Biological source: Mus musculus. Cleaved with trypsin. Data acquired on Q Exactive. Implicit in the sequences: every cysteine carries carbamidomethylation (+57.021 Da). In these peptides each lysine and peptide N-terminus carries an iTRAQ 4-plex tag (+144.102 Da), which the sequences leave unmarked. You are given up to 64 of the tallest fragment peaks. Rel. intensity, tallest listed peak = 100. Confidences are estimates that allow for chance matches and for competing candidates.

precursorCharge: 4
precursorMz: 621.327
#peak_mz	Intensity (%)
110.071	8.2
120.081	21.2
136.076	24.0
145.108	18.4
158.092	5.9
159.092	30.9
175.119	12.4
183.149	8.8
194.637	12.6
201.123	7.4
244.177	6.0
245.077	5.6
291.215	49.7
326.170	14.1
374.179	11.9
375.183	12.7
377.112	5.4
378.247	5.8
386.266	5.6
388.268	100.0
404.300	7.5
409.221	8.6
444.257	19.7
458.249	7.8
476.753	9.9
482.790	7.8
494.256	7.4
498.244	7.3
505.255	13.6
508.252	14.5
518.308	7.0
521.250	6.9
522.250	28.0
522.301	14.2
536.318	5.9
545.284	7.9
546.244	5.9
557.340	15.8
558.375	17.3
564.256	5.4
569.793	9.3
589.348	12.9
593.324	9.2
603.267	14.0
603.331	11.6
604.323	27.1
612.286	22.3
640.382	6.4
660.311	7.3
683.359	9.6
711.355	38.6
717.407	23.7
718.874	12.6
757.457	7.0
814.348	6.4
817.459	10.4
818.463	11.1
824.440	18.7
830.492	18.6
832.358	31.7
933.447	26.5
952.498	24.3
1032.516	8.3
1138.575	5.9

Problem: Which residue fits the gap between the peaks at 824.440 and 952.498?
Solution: Between the peaks lies a gap of 128.058, matching glutamine (Q), for which the residue mass is 128.059.

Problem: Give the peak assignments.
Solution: 110.071 (imm(H)), 145.108 (intact tag), 159.092 (imm(W)), 194.637 (y2++), 291.215 (y1+), 388.268 (y2+), 476.753 (b7++), 498.244 (b3+), 558.375 (y4+), 569.793 (b8++), 612.286 (b4+), 683.359 (b10++), 711.355 (b5+), 718.874 (b11++), 824.440 (b6+), 952.498 (b7+), 1138.575 (b8+)

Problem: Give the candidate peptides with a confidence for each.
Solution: HTDNVIQWLNAMDEIGLPK
Posterior probability: 99%

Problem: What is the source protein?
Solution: Ras GTPase-activating-like protein IQGAP1 (Iqgap1, Q9JKF1), residues 112 to 130; number of other genes with the same peptide: 1.

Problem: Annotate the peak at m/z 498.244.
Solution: m/z 498.244 corresponds to b3+, i.e. the first 3 residues (HTD), charge 1+.

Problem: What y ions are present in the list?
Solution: y1, y2 and y4.